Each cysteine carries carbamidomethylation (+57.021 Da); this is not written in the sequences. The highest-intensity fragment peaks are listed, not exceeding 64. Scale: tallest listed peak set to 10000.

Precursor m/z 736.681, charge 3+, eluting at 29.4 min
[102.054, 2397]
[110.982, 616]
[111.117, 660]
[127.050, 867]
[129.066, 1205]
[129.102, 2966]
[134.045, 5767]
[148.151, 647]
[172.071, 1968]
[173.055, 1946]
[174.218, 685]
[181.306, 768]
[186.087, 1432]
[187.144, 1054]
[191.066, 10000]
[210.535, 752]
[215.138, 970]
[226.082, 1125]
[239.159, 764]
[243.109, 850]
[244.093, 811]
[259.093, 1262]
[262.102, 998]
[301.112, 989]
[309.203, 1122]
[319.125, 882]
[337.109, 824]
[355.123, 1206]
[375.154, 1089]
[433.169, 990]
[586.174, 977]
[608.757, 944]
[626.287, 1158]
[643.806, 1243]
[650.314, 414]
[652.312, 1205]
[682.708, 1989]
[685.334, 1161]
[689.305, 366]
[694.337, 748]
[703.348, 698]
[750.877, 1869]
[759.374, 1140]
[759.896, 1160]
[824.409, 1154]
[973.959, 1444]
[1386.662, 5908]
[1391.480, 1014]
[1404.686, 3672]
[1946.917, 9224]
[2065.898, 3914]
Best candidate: KASKTVENATSGETLEENGAGD - 0.90
Mods: none
Theoretical neutral mass: 2207.0190 Da
Share of listed intensity explained: 65%
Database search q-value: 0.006
Organism: Mus musculus
Neutral mass: 2207.021 Da
Annotated peaks: 134.05 is y1, 191.07 is y2, 262.10 is y3, 319.13 is y4, 433.17 is y5, 1404.69 is b14, 1946.92 is b19, 973.96 is b19²⁺, 173.06 is y2-H2O, 244.09 is y3-H2O, 301.11 is y4-H2O, 643.81 is b13-NH3²⁺, 1386.66 is b14-H2O, 694.34 is b14-NH3²⁺, 750.88 is b15-NH3²⁺, 129.07 is internal-GA, 172.07 is internal-NG, 186.09 is internal-NA, 187.14 is internal-TL-CO, 215.14 is internal-TL, 243.11 is internal-NGA, 259.09 is internal-EE, 102.05 is E immonium

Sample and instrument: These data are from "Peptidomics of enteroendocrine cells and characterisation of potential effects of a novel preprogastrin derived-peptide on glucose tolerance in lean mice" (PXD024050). Species sampled: Mus musculus. Peptidomics of mouse enteroendocrine cells (FACS-purified NeuroD1/YFP-positive cells), gastrointestinal tissue and primary intestinal culture supernatants to identify novel gut-derived peptides. Designs include regional comparison along the gut, basal versus forskolin/IBMX/glucose-stimulated secretion, and lean versus high fat diet-fed mice. Selected candidate peptides were then tested in vivo for effects on glucose tolerance. Digestion protocol: none (no protease). Instrument: Q Exactive.